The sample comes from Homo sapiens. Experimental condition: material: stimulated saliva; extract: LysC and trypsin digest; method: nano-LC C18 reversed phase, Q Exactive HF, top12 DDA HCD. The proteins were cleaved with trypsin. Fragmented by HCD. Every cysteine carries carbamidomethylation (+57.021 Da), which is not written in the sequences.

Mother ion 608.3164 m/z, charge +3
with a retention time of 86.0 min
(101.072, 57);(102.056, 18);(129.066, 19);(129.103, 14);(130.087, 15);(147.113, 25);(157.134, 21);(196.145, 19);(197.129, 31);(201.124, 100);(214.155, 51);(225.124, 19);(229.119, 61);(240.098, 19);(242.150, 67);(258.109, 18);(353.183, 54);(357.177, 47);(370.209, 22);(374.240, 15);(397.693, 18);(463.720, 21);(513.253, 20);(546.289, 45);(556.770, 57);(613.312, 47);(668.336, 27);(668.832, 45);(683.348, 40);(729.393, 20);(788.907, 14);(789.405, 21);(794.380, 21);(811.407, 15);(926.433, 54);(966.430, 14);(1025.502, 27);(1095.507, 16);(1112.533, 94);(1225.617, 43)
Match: VQ(deam)QLQISVDQHGDNLK
P(correct): 99%
Chemical formula: C77H127N23O28
Calculated monoisotopic mass: 1821.9221 Da
Precursor mass error: +2.9 ppm
Bond coverage: 11 of 15
Protein match: Keratin, type II cytoskeletal 4 (KRT4, P19013)
Protein positions: 334-349
Taxon: Homo sapiens
Residues the ladder does not order: V1-Q2, L4-Q5, G12-D13, N14-L15
Peak labels:
(101.072, 57) = immonium Q;(102.056, 18) = ?;(129.066, 19) = ?;(129.103, 14) = y(1)-H2O;(130.087, 15) = y(1)-NH3;(147.113, 25) = y(1);(157.134, 21) = ?;(196.145, 19) = ?;(197.129, 31) = ?;(201.124, 100) = a(2);(214.155, 51) = int(QL-CO);(225.124, 19) = ?;(229.119, 61) = b(2);(240.098, 19) = ?;(242.150, 67) = int(QL);(258.109, 18) = int(Q(deam)Q);(353.183, 54) = ?;(357.177, 47) = b(3);(370.209, 22) = int(QLQ);(374.240, 15) = y(3);(397.693, 18) = y(7)-NH3++;(463.720, 21) = y(8)++;(513.253, 20) = y(9)++;(546.289, 45) = y(5);(556.770, 57) = y(10)++;(613.312, 47) = y(11)++;(668.336, 27) = y(12)-H2O++;(668.832, 45) = y(12)-NH3++;(683.348, 40) = y(6);(729.393, 20) = ?;(788.907, 14) = y(14)-H2O++;(789.405, 21) = y(14)-NH3++;(794.380, 21) = y(7)-NH3;(811.407, 15) = y(7);(926.433, 54) = y(8);(966.430, 14) = ?;(1025.502, 27) = y(9);(1095.507, 16) = y(10)-NH3;(1112.533, 94) = y(10);(1225.617, 43) = y(11)